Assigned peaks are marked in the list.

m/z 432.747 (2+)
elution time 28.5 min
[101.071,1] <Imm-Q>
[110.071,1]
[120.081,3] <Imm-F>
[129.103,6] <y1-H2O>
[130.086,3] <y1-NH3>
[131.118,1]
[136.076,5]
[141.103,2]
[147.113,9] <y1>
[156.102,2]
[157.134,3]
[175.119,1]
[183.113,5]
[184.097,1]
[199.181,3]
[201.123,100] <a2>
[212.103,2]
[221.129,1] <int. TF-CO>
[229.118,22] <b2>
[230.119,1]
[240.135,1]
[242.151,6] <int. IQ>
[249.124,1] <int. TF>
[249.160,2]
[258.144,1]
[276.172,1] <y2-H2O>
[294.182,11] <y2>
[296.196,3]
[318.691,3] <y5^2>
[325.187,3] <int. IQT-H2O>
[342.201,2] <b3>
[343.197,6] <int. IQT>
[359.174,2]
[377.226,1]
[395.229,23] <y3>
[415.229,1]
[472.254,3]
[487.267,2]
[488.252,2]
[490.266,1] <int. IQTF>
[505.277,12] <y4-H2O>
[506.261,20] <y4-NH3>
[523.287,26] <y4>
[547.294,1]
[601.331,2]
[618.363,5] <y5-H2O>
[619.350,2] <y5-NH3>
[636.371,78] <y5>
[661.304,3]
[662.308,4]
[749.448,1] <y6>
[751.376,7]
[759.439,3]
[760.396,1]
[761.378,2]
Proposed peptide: DLIQTFK
Estimated confidence: near certain, 99%
Chemical formula: C40H65N9O12
Calculated monoisotopic mass: 863.4753 Da
Matched intensity: 83%
Cleavages seen: 6 of 6
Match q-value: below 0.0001
Protein: Nitric oxide dioxygenase (Celly_1376, F0RHT9)
Residues: 29-35
Taxon: Cellulophaga lytica

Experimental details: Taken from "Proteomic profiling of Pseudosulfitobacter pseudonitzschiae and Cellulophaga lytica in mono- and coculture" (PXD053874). The study's record names Cellulophaga lytica and Pseudosulfitobacter pseudonitzschiae. Sample details: material: cells from agar colonies; medium: RMAR agar (1.2% agar). Digest: trypsin. Peptides were fragmented with HCD and the spectra were recorded on Orbitrap Exploris 480.